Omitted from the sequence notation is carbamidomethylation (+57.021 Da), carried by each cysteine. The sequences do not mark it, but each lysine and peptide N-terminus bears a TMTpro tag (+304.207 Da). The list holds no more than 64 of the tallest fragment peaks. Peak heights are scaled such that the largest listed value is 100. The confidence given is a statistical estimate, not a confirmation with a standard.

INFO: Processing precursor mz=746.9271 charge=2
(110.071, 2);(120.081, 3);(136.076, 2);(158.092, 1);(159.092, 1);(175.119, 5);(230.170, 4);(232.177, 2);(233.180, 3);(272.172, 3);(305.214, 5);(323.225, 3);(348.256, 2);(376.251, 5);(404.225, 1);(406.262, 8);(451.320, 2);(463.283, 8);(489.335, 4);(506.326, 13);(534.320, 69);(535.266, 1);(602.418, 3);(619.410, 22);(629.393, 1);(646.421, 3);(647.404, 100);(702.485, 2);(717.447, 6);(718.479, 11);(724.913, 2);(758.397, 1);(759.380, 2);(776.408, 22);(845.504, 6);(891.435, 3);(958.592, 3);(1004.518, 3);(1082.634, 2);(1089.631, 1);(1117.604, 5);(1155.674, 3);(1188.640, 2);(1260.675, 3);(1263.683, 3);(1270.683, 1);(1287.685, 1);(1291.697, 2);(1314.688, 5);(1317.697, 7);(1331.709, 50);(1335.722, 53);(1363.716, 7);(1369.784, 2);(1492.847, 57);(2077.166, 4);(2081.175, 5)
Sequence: ALLDQLMGTAR - fairly confident, 90%
PTMs: only the fixed ones; Theoretical neutral mass: 1491.8404 Da; Precursor mass error: -0.5 ppm; Matched intensity: 25%; Bonds covered: 8 of 10; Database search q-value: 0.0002; From protein: LUC7-like (Luc7l1, G3V9R0); Position in protein: 9-19; Protein's organism: Rattus norvegicus; Precursor neutral mass: 1491.840 Da
Fragment matches:
158.092 → y1-NH3
175.119 → y1
305.214 → intact tag
348.256 → a1
376.251 → b1
404.225 → y4
489.335 → b2
535.266 → y5
602.418 → b3
717.447 → b4
758.397 → y7-H2O
759.380 → y7-NH3
776.408 → y7
845.504 → b5
891.435 → y8
958.592 → b6
1004.518 → y9
1089.631 → b7
1117.604 → y10
1492.847 → precursor

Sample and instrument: The sample under study is from Rattus norvegicus. Sample conditions: material: hippocampus; time: aged (70 weeks old at start); tmt mix: ethanol gavage and water gavage rats; fraction: 20. The digesting enzyme was trypsin. Measured on Q Exactive HF.